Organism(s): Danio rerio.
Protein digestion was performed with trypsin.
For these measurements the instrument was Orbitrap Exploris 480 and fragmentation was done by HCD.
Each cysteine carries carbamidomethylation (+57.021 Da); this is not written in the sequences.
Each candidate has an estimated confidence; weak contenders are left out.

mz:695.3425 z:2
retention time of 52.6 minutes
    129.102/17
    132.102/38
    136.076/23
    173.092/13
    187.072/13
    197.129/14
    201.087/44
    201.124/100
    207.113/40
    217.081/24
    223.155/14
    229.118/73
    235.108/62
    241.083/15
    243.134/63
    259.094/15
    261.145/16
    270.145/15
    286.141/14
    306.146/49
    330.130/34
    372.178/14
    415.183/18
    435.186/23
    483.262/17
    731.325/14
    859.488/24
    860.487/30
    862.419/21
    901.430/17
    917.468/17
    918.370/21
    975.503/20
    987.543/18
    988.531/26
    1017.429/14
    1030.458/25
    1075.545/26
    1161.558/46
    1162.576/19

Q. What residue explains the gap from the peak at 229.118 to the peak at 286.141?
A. The interval measures 57.023 and matches glycine (G), residue mass 57.021.

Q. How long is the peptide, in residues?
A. A total of 12 residues.

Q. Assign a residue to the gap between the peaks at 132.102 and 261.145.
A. The gap is 129.043, which matches glutamate (E), residue mass 129.043.

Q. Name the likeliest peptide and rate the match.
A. VEGELSKEEQEL (prob. 0.99)

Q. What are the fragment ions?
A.
132.102	y1
261.145	y2
862.419	y7
975.503	y8
1161.558	y10
229.118	b2
286.141	b3
415.183	b4
243.134	y2-H2O
372.178	y3-NH3
201.124	a2

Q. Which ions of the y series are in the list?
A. y1, y2, y7, y8 and y10.

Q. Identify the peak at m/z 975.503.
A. m/z 975.503 is labelled y8, which refers to the last 8 residues (LSKEEQEL), charge 1+.